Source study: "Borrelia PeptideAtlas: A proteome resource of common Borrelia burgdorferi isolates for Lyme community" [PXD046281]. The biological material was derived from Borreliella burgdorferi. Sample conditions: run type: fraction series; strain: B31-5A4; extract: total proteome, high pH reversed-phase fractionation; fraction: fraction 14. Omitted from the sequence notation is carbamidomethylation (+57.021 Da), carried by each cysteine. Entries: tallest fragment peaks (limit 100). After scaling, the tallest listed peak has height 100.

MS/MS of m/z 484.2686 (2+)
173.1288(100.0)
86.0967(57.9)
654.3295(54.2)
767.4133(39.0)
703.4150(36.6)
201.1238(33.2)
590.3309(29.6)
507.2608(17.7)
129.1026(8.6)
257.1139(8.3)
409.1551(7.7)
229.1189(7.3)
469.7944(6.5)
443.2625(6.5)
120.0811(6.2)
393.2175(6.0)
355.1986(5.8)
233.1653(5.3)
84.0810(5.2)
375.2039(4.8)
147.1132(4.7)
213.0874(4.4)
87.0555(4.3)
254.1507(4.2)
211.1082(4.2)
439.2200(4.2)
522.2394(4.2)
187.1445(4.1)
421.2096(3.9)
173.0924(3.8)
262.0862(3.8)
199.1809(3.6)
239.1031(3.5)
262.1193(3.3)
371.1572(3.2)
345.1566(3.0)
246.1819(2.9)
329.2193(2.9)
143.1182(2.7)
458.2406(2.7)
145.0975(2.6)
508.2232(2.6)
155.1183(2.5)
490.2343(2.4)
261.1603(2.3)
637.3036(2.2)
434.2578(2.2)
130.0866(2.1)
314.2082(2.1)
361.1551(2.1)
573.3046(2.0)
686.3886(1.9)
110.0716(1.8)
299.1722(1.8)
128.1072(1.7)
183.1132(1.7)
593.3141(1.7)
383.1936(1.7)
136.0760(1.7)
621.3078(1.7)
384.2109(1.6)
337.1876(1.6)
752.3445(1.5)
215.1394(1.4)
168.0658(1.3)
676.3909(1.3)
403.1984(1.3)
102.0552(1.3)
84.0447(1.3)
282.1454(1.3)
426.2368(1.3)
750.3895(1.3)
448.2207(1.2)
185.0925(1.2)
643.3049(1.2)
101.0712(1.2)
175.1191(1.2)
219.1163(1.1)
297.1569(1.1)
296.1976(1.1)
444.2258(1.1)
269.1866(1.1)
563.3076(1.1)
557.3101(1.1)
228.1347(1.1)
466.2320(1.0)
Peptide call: SLIFNM[+15.9949]VK (0.99)
Molecular formula: C44H74N10O12S | Calculated monoisotopic mass: 966.5208 Da | Precursor error: +1.9 ppm | Share of listed intensity explained: 79% | Order not shown by the fragments: S1-L2
Assigned peaks:
- a2, 173.1288
- L/I immonium, 86.0967
- y5, 654.3295
- y6, 767.4133
- y6-CH4SO, 703.4150
- b2, 201.1238
- y5-CH4SO, 590.3309
- y4, 507.2608
- y1-H2O, 129.1026
- FNM[+15.9949] internal, 409.1551
- b4-H2O, 443.2625
- F immonium, 120.0811
- y3, 393.2175
- IF-CO internal, 233.1653
- K-NH3 immonium, 84.0810
- y3-H2O, 375.2039
- y1, 147.1132
- N immonium, 87.0555
- IFNM[+15.9949] internal, 522.2394
- NM[+15.9949] internal, 262.0862
- FN internal, 262.1193
- y2, 246.1819
- y3-CH4SO, 329.2193
- FNM[+15.9949]V internal, 508.2232
- y4-NH3, 490.2343
- IF internal, 261.1603
- y5-NH3, 637.3036
- y1-NH3, 130.0866
- b3, 314.2082
- NM[+15.9949]V internal, 361.1551
- b2-H2O, 183.1132
- y6++, 384.2109
- y6-NH3, 750.3895
- b3-H2O, 296.1976
- b5-H2O, 557.3101